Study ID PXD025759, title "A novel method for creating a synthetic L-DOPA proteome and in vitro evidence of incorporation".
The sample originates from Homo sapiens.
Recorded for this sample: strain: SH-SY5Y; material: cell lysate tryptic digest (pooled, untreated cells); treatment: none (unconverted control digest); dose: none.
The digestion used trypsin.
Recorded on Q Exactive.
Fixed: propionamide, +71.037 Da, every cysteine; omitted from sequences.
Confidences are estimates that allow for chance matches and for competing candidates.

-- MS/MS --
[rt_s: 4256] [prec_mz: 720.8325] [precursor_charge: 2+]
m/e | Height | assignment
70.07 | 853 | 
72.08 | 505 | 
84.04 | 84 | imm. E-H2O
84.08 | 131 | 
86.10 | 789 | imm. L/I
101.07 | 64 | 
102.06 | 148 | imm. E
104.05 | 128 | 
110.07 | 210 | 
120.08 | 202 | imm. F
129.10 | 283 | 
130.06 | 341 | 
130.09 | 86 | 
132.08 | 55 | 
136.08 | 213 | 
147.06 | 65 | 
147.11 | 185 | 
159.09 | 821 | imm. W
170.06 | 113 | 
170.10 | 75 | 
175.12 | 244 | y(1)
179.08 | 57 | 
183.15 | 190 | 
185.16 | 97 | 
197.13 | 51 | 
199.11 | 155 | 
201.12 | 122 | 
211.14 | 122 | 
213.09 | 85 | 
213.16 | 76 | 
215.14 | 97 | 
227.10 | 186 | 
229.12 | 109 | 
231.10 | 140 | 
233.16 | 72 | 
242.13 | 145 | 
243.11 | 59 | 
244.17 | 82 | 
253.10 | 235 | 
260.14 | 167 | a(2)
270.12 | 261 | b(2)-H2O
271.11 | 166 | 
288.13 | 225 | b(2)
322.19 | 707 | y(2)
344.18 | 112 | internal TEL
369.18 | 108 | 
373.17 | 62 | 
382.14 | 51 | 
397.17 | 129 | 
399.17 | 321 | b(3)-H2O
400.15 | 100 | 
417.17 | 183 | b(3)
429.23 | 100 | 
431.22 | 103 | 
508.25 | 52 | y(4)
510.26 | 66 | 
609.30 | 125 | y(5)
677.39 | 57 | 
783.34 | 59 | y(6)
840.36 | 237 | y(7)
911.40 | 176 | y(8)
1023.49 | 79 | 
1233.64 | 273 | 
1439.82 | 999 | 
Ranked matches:
  WTELAGCTADFR 0.99
Molecular formula: C63H93N17O20S
Theoretical neutral mass: 1439.6503 Da
Mass error: +0.1 ppm
Cleavages seen: 9 of 11
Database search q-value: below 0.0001
Protein match: Vesicular integral-membrane protein VIP36 (LMAN2, Q12907)
Location: 196-207
Residues whose order the peaks leave open: W1-T2, A9-D10